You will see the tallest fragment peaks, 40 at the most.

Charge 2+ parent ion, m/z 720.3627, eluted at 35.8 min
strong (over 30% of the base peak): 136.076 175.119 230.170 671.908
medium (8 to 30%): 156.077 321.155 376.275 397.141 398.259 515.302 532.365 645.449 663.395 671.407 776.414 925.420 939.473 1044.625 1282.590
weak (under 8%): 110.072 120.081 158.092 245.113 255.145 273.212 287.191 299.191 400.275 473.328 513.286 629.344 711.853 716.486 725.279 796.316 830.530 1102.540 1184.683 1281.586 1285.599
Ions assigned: 136.076 immonium Y; 230.170 cleaved tag; 175.119 y1; 515.302 b3; 925.420 y6; 776.414 b5; 939.473 b6; 321.155 y2-NH3; 1102.540 b7; 629.344 b4; 120.081 immonium F; 287.191 b1; 158.092 y1-NH3; 711.853 prec-NH3^2+; 400.275 b2
Candidate sequences:
1) [TMT6plex]-GIDNFYYYR [confident, 99%]
Mods: a TMT 6/10/11-plex tag on the N-terminus
Calculated monoisotopic mass: 1438.7084 Da
Error: +1.7 ppm
Intensity explained: 40%
Bond coverage: 8 of 8
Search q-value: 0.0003
Protein: Glycogen debranching enzyme GlgX (glgX, A0A6P1ZEC9)
Protein positions: 287-295
Protein's organism: Oceanidesulfovibrio marinus
Order not fixed by the main ion series: none

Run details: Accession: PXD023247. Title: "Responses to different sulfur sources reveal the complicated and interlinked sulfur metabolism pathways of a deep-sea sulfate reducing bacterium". The material is from Oceanidesulfovibrio marinus. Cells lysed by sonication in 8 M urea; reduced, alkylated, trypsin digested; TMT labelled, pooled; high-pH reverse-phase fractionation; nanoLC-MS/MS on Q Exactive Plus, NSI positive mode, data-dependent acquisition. Experimental condition: run type: fraction series; strain: CS1; material: cells. enzyme=trypsin. The measurements used Q Exactive Plus as the mass spectrometer and HCD for fragmentation.